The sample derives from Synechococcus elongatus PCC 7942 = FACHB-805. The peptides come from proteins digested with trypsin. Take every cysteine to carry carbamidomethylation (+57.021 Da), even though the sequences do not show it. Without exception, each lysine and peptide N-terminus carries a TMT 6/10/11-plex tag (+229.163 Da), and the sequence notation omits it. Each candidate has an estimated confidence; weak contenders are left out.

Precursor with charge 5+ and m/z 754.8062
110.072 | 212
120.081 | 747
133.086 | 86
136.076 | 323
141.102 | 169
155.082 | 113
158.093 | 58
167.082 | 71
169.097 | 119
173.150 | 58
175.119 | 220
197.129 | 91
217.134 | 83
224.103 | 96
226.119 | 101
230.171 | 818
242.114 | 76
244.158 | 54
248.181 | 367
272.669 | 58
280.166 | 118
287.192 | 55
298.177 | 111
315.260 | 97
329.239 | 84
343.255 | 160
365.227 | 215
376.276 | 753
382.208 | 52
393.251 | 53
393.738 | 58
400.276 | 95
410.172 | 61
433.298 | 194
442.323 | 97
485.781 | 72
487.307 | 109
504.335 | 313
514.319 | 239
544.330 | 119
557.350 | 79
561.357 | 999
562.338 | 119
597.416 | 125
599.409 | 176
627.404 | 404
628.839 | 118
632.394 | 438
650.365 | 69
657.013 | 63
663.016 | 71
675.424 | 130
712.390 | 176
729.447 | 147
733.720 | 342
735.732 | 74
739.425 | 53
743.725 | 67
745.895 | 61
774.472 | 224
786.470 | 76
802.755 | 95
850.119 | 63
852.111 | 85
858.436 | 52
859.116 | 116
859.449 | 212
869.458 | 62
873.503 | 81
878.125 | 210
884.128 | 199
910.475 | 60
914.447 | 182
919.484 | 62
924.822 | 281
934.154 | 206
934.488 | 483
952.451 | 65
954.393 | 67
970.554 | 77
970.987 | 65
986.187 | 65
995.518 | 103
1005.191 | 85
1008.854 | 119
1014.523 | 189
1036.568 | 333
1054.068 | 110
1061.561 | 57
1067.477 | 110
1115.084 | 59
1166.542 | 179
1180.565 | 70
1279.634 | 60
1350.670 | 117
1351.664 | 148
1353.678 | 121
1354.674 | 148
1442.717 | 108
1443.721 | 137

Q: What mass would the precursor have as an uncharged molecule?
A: A neutral mass of 3768.995 Da follows from (m/z − 1.00728) × 5.

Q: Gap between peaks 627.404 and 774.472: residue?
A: Gap: 147.068 | Match: phenylalanine (F) | Residue mass: 147.068

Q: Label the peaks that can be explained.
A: y1 at 376.276; y2 at 504.335; y3 at 561.357; y4 at 632.394; y5 at 729.447; y5++ at 365.227; y6 at 786.470; y6++ at 393.738; y7 at 873.503; y8 at 970.554; y8++ at 485.781; b1 at 287.192; b2 at 400.276; b4 at 514.319; b5 at 627.404; b6 at 774.472; b8 at 1036.568; b11 at 1442.717; b15++ at 914.447; b16++ at 970.987; b19+++ at 859.116; b20+++ at 878.125; b21+++ at 910.475; b22+++ at 934.154; b24+++ at 995.518; b25+++ at 1014.523; y2-NH3 at 487.307; y2-NH3++ at 244.158; y3-NH3 at 544.330; y3-NH3++ at 272.669; a5 at 599.409; int(PA-CO) at 141.102; int(GP) at 155.082; int(PA) at 169.097; int(PSG-H2O) at 224.103; int(GPA) at 226.119; int(PSG) at 242.114; int(FFD) at 410.172; Imm-F at 120.081; Imm-Y at 136.076; tag ion at 230.171; b19+++ isotope at 859.449; b22+++ isotope at 934.488; b11 isotope at 1443.721

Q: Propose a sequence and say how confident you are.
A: GIGGIFFDYQDGRGDLYNKGPAPSGPAGQK (confidence 0.99)

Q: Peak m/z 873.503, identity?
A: m/z 873.503, ion y7, the last 7 residues (SGPAGQK), charge 1+.

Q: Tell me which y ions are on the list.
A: y1, y2, y3, y4, y5, y6, y7 and y8.